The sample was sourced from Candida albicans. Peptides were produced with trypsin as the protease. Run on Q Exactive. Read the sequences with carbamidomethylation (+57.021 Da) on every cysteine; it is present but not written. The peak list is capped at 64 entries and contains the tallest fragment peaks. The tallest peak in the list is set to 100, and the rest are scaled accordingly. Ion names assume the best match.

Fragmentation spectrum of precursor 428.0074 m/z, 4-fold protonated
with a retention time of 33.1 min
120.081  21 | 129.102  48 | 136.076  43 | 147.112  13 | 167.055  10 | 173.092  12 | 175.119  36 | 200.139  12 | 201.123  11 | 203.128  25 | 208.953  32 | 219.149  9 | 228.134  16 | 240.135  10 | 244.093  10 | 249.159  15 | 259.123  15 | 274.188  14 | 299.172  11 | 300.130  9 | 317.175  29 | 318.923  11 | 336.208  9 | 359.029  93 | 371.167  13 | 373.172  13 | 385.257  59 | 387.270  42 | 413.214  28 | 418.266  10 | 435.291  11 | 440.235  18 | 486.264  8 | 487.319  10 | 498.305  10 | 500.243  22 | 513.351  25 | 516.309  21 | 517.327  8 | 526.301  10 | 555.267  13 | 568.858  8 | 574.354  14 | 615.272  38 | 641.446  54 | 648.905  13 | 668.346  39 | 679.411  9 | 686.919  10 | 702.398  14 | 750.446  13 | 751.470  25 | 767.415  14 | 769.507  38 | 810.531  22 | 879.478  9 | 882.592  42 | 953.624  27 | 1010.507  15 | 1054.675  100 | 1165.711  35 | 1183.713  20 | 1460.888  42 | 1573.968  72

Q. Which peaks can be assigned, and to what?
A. 175.119 (y1), 385.257 (y3), 513.351 (y4), 641.446 (y5), 769.507 (y6), 882.592 (y7), 953.624 (y8), 1054.675 (y9), 1183.713 (y10), 648.905 (y11^2+), 228.134 (b2), 299.172 (b3), 413.214 (b4), 526.301 (b5), 1165.711 (y10-H2O), 702.398 (b13-H2O^2+), 200.139 (a2), 498.305 (a5), 300.130 (int NAN)

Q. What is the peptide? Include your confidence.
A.
  INANLETALQKKPIR, probability 99%